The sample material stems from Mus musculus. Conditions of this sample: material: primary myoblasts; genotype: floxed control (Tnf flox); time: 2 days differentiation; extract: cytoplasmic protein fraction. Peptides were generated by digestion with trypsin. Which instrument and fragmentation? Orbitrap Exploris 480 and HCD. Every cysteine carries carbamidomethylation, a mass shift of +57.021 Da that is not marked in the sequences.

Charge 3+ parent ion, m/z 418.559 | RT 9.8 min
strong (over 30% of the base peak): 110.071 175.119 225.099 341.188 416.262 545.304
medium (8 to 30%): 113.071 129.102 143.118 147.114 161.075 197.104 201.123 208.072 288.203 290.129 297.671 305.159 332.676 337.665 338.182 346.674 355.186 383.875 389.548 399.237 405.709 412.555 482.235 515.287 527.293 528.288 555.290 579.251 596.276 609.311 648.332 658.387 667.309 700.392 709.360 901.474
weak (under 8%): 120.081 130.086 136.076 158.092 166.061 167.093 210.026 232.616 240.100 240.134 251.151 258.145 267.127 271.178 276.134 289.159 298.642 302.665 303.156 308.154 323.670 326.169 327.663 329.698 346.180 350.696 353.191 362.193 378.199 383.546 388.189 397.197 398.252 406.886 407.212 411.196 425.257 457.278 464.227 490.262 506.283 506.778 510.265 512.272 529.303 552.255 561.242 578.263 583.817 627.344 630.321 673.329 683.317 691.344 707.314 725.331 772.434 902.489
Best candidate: SHKENLEQLR
Confidence: 50%
Other candidates: SHKENIEQLR (prob. 50%)
Neutral mass: 1252.655 Da
Identified fragments (best match): y1 (175.119); y2 (288.203); y3 (416.262); y4 (545.304); y5 (658.387); y5 2+ (329.698); y6 (772.434); y7 (901.474); y8 2+ (515.287); y9 2+ (583.817); y9 3+ (389.548); b2 (225.099); b3 (353.191); b4 (482.235); b5 (596.276); b5 2+ (298.642); b6 (709.360); b6 2+ (355.186); y1-NH3 (158.092); y2-NH3 (271.178); y3-H2O (398.252); y3-NH3 (399.237); y4-H2O (527.293); y8-H2O 2+ (506.283); y8-NH3 2+ (506.778); b4-H2O (464.227); b4-H2O 2+ (232.616); b5-H2O (578.263); b5-NH3 (579.251); b5-NH3 2+ (290.129); b6-H2O (691.344); b6-H2O 2+ (346.180); b6-NH3 2+ (346.674); b7-NH3 2+ (411.196); a2 (197.104); p-H2O 3+ (412.555); internal KE-H2O (240.134); internal KE (258.145); immonium H (110.071)